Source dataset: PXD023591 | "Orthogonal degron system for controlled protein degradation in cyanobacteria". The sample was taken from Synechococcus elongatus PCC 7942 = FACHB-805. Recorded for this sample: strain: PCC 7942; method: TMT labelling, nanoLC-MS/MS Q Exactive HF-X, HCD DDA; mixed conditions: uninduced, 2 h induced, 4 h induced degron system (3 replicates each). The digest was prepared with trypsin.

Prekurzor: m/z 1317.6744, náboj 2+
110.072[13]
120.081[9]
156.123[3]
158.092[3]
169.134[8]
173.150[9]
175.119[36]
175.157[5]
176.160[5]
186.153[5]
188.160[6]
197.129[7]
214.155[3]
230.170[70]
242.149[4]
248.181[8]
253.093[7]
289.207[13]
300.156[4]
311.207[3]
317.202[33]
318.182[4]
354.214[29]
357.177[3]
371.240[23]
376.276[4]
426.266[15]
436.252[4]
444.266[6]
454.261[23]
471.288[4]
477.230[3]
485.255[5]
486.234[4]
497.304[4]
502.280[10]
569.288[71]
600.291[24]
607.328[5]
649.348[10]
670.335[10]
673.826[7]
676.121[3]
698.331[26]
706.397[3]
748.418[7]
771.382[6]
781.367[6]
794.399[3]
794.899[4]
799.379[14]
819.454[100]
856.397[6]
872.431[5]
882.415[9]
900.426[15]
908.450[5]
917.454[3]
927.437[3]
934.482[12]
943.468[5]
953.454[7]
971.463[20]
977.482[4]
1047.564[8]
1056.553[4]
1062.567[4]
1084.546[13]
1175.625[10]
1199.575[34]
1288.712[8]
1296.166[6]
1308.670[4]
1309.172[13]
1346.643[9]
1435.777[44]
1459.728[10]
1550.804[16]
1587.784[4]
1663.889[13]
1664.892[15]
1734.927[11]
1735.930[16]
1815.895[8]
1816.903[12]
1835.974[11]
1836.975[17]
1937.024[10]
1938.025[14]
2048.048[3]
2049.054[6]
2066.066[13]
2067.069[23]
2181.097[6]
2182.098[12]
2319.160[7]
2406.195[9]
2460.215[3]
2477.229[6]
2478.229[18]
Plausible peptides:
  (tmt)-SHDETTALDFLQLDAVFMPVR, 99%
Chemical formula: C115[13C]4H185N28[15N]O36S
Calculated monoisotopic mass: 2633.3362 Da
Error: -0.8 ppm
Backbone bonds with an ion: 19 of 20
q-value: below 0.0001
Protein match: DNA-directed RNA polymerase subunit alpha (rpoA, Q31L30)
Stretches of unproven order: P19-V20
Fragment assignments: y7 at 819.454, b3 at 569.288, tag ion at 230.170, y12 at 1435.777, y1 at 175.119, b9 at 1199.575, b1 at 317.202, y3-NH3 at 354.214, b4 at 698.331, y18 13C at 2067.069, b2 at 454.261, y3 at 371.240, b7 at 971.463, y16 13C at 1836.975, y13 at 1550.804, y15 13C at 1735.930, y14 13C at 1664.892, a2 at 426.266, b6 at 900.426, b5 at 799.379, y17 13C at 1938.025, H immonium at 110.072, precursor-NH3++ at 1309.172, y18 at 2066.066, y14 at 1663.889, b8 at 1084.546, a1 at 289.207, y19 13C at 2182.098, b14 13C at 1816.903, y8 at 934.482, y15 at 1734.927, y16 at 1835.974, y4 at 502.280, y10 at 1175.625, y5 at 649.348, y17 at 1937.024, a4 at 670.335, b11 at 1459.728, F immonium at 120.081, b6-H2O at 882.415, b10 at 1346.643, y11 at 1288.712, y9 at 1047.564, b14 at 1815.895, internal-PV-CO at 169.134, b10++ at 673.826, internal-PV at 197.129, b7-H2O at 953.454, y6 at 748.418, internal-HD at 253.093, y19 at 2181.097, a5 at 771.382, y18-NH3 at 2049.054, b5-H2O at 781.367, b14++ at 908.450, a6 at 872.431, y4-NH3 at 485.255, a7 at 943.468, precursor-H2O++ at 1308.670, b2-H2O at 436.252, b12++ 13C at 794.899, internal-AVF at 318.182, b12 at 1587.784, a8 at 1056.553, internal-ALD at 300.156, internal-LQ at 242.149, internal-QLD at 357.177, y8-NH3 at 917.454, y18-H2O at 2048.048, b12++ at 794.399, y1-NH3 at 158.092, internal-LQ-CO at 214.155, b20 at 2460.215